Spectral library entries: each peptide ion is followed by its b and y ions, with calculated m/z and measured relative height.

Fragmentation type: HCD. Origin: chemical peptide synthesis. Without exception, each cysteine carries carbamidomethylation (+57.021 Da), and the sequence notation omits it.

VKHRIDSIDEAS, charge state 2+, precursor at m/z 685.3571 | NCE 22
177.087	2	y2
228.171	6	b2
306.130	3	y3
421.157	3	y4
532.796	17	b9++
571.775	6	y10++
597.317	40	b10++
621.273	5	y6
632.836	100	b11++
634.415	2	b5
635.823	4	y11++
736.300	2	y7
749.442	8	b6
949.558	8	b8
1005.485	3	y9
1142.544	12	y10
1193.627	3	b10

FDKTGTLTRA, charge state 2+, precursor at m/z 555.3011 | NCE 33
246.156	2	y2
263.103	6	b2
347.204	5	y3
391.198	8	b3
424.253	42	y8++
460.288	8	y4
481.767	15	y9++
492.245	14	b4
510.777	3	b9++
549.267	2	b5
561.336	10	y5
618.357	73	y6
650.314	1	b6
719.405	100	y7
763.398	2	b7
847.500	17	y8
962.527	5	y9

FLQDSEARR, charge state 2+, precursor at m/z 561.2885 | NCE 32
175.119	39	y1
261.160	21	b2
309.670	100	y5++
367.183	6	y6++
389.218	7	b3
402.257	15	y3
431.212	27	y7++
487.754	32	y8++
504.245	14	b4
531.300	2	y4
618.332	26	y5
720.320	2	b6
733.359	13	y6
861.417	13	y7
947.458	17	b8

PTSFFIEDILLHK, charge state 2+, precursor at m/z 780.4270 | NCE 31
147.113	13	y1
199.108	60	b2
284.172	95	y2
286.140	39	b3
397.256	45	y3
433.208	33	b4
510.340	34	y4
564.327	10	y9++
580.277	33	b5
623.424	29	y5
637.861	10	y10++
681.377	18	y11++
693.361	20	b6
707.374	7	b12++
731.901	11	y12++
738.451	37	y6
822.403	6	b7
867.493	98	y7
937.430	20	b8
980.578	100	y8
1050.514	14	b9
1127.646	91	y9
1163.598	8	b10
1274.714	37	y10
1276.682	2	b11
1361.746	71	y11
1413.741	2	b12
1462.794	28	y12